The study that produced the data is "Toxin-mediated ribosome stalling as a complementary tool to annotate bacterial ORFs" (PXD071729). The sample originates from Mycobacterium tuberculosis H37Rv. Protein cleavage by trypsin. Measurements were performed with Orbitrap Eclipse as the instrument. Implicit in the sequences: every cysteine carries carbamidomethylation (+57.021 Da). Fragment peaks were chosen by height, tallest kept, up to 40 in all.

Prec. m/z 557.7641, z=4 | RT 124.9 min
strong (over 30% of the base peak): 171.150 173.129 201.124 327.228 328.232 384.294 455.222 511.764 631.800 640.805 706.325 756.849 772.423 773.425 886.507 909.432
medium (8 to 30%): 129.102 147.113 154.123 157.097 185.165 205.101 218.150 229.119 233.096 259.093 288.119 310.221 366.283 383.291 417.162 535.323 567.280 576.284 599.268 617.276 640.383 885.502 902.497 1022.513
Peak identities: y1-18 at 129.102, y1 at 147.113, a2 at 173.129, b2 at 201.124, internal TM-28 at 205.101, y2 at 218.150, internal EV at 229.119, internal TM at 233.096, internal EE at 259.093, internal TGE at 288.119, internal TGEE at 417.162, y9^2+ at 455.222, y10^2+ at 511.764, y11-18^2+ at 567.280, y11^2+ at 576.284, b6-18 at 599.268, b6 at 617.276, y12-18^2+ at 631.800, y12^2+ at 640.805, y13^2+ at 706.325, y14^2+ at 756.849, y9 at 909.432, y10 at 1022.513
Top hit: TVTGEEVTMEELGGAHTHMAK (confidence 99%)
Modifications: none; Theoretical neutral mass: 2227.0249 Da; Explained intensity: 59%; Cleavages seen: 10 of 20; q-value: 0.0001; Protein match: Biotin-dependent acetyl-/propionyl-coenzyme A carboxylase beta5 subunit (accD5, P9WQH7); Residues the ladder does not order: T1-V2, T3-E6, G13-M19